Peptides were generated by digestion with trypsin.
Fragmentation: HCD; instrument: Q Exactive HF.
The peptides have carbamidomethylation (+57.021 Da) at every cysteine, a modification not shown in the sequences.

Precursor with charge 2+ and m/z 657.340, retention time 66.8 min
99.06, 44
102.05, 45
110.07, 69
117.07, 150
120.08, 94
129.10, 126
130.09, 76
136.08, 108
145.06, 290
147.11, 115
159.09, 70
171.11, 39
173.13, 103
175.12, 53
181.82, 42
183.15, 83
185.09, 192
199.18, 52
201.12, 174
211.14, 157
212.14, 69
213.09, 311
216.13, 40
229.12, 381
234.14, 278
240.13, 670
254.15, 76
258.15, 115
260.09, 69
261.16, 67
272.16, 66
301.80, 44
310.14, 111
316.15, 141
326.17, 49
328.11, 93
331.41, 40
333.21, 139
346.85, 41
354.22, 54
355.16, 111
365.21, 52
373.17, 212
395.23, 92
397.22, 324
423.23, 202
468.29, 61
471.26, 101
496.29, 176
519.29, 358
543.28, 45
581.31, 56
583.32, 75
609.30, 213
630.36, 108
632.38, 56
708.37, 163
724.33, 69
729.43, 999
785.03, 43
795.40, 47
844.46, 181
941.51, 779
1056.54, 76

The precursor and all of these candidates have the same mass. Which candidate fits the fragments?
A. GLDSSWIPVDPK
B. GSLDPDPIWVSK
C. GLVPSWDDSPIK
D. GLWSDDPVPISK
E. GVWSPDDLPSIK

B = GSLDPDPIWVSK.

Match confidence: 99%
Interpreted peaks: 117.07 = a(2); 129.10 = y(1)-H2O; 130.09 = y(1)-NH3; 145.06 = b(2); 147.11 = y(1); 159.09 = Imm-W; 173.13 = internal SL-CO; 183.15 = internal PI-CO; 185.09 = internal DP-CO; 201.12 = internal SL; 211.14 = internal PI; 213.09 = internal DP; 216.13 = y(2)-H2O; 229.12 = internal LD; 234.14 = y(2); 240.13 = b(3)-H2O; 258.15 = b(3); 310.14 = internal PDP; 316.15 = internal SLD; 326.17 = internal LDP; 328.11 = internal DPD; 333.21 = y(3); 355.16 = b(4)-H2O; 373.17 = b(4); 397.22 = internal PIW; 423.23 = internal PDPI; 471.26 = y(8)^2+; 496.29 = internal PIWV; 519.29 = y(4); 583.32 = internal PIWVS; 609.30 = internal PDPIW; 632.38 = y(5); 708.37 = internal PDPIWV; 729.43 = y(6); 795.40 = b(8); 844.46 = y(7); 941.51 = y(8); 1056.54 = y(9)